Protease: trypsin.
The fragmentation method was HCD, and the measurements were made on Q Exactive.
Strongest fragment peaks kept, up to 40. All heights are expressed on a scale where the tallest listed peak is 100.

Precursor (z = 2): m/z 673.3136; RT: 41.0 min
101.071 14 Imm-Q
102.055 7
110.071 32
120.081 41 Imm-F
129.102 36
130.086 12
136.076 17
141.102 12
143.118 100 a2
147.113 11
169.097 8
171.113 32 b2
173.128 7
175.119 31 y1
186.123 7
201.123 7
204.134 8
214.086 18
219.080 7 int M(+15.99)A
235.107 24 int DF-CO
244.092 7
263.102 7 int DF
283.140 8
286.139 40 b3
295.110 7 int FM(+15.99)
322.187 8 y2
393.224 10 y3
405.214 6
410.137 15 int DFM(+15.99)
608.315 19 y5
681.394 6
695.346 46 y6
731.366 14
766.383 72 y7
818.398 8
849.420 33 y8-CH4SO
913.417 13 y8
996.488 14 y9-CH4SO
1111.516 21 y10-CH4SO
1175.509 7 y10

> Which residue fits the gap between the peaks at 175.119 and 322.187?
A difference of 147.068 is observed; it matches phenylalanine (F), residue mass 147.068.

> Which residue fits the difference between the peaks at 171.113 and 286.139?
Peak-to-peak difference 115.026; matches aspartate (D), residue mass 115.027.

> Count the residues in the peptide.
Length: 12 residues.

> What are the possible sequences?
AVDFM(+15.99)ASSQAFR (confidence 99%)

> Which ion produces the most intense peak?
mz=143.118; ion=a2; description=the first 2 residues (AV), charge 1+, minus CO

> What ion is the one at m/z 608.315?
The identity of the m/z 608.315 peak is y5: the last 5 residues (SQAFR), charge 1+.

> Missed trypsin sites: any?
No missed cleavages.